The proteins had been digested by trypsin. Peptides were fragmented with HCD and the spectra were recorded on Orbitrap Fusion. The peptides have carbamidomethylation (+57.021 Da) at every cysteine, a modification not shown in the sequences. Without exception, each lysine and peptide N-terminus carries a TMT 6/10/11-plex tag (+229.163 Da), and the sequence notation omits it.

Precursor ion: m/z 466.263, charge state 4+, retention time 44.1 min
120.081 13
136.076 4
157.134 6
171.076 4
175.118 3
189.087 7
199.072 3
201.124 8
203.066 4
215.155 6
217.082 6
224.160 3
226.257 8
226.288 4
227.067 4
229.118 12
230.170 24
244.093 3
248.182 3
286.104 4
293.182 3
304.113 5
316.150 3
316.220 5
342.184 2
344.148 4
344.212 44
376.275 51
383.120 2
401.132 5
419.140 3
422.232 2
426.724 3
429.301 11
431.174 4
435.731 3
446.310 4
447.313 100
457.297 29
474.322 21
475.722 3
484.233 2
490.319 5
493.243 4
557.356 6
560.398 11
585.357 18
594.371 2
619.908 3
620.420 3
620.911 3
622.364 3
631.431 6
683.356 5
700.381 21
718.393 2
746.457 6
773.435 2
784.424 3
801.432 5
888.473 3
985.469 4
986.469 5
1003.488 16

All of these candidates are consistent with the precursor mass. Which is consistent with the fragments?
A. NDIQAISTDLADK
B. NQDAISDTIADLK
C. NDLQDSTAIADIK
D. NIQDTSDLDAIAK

Candidate D: NIQDTSDLDAIAK.

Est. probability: 99%
Explained peaks: int(TS-H2O) at 171.076 | int(TS) at 189.087 | int(DT-H2O) at 199.072 | int(DL-CO) at 201.124 | int(SD) at 203.066 | int(DT) at 217.082 | y2++ at 224.160 | int(DL) at 229.118 | tag ion at 230.170 | int(QD) at 244.093 | int(DTS-H2O) at 286.104 | int(DTS) at 304.113 | int(SDL) at 316.150 | y4++ at 316.220 | int(DLD) at 344.148 | b1 at 344.212 | y1 at 376.275 | int(DTSD) at 419.140 | a2 at 429.301 | int(SDLD) at 431.174 | y2 at 447.313 | b2 at 457.297 | a3 at 557.356 | y3 at 560.398 | b3 at 585.357 | y4 at 631.431 | b4-NH3 at 683.356 | b4 at 700.381 | y5 at 746.457 | a5 at 773.435 | b5 at 801.432 | b7-H2O at 985.469 | b7-NH3 at 986.469 | b7 at 1003.488